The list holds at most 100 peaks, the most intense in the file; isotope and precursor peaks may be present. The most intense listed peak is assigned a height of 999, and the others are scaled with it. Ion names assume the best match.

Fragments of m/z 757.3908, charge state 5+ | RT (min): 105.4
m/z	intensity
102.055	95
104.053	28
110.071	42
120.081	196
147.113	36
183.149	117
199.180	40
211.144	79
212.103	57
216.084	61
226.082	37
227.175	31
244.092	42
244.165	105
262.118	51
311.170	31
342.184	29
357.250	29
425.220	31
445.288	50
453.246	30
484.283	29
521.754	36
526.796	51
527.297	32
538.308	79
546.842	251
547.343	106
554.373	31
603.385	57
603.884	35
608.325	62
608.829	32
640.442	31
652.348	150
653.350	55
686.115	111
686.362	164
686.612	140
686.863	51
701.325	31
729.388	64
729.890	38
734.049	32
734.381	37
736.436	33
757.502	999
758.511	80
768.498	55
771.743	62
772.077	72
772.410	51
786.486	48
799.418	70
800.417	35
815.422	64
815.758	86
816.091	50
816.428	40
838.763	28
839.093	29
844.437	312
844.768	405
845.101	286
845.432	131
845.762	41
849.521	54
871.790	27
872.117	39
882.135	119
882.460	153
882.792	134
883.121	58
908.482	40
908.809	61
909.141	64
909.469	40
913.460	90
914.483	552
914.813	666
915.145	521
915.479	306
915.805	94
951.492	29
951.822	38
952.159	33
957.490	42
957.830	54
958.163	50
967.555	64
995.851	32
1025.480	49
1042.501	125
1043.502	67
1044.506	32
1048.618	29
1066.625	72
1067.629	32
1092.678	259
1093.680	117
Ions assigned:
147.113 y1
445.288 y4
786.486 y7
526.796 y9 2+
608.325 y10 2+
729.388 y12 2+
734.049 y18 3+
771.743 y19 3+
815.422 y20 3+
844.437 y21 3+
882.135 y22 3+
914.483 y23 3+
957.490 y24 3+
211.144 b2
342.184 b3
538.308 b5
652.348 b6
799.418 b7
913.460 b8
1042.501 b9
1025.480 b9-NH3
183.149 a2
199.180 internal-LL-CO
226.082 internal-NE-H2O
227.175 internal-LL
244.092 internal-NE
262.118 internal-NF
311.170 internal-PVN
425.220 internal-PMPV
701.325 internal-PVNFNE
102.055 E immonium
104.053 M immonium
110.071 H immonium
120.081 F immonium
527.297 y9 2+ isotope
608.829 y10 2+ isotope
653.350 b6 isotope
729.890 y12 2+ isotope
734.381 y18 3+ isotope
772.077 y19 3+ isotope
772.410 y19 3+ 2nd isotope
800.417 b7 isotope
815.758 y20 3+ isotope
816.091 y20 3+ 2nd isotope
816.428 y20 3+ 3rd isotope
844.768 y21 3+ isotope
845.101 y21 3+ 2nd isotope
845.432 y21 3+ 3rd isotope
914.813 y23 3+ isotope
915.145 y23 3+ 2nd isotope
915.479 y23 3+ 3rd isotope
957.830 y24 3+ isotope
958.163 y24 3+ 2nd isotope
1043.502 b9 isotope
1044.506 b9 2nd isotope
Peptide call: IPMPVNFNEPLSMLQRLTEDLEYHELLDRAAK - 0.98
Molecular formula: C168H268N44O51S2
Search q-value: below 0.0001
Source protein: Oxysterol-binding protein 1 (Osbp, Q3B7Z2)
Taxon: Mus musculus
Residues whose order the peaks leave open: I1-P2, P4-V5, Q15-D20, L21-E22, H24-E25, L26-D28, R29-A31

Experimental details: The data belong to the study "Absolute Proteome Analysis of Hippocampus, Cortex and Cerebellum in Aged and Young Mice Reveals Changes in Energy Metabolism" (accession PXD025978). Sample species: Mus musculus. The protease here was trypsin. Spectra were recorded on Q Exactive HF using HCD fragmentation.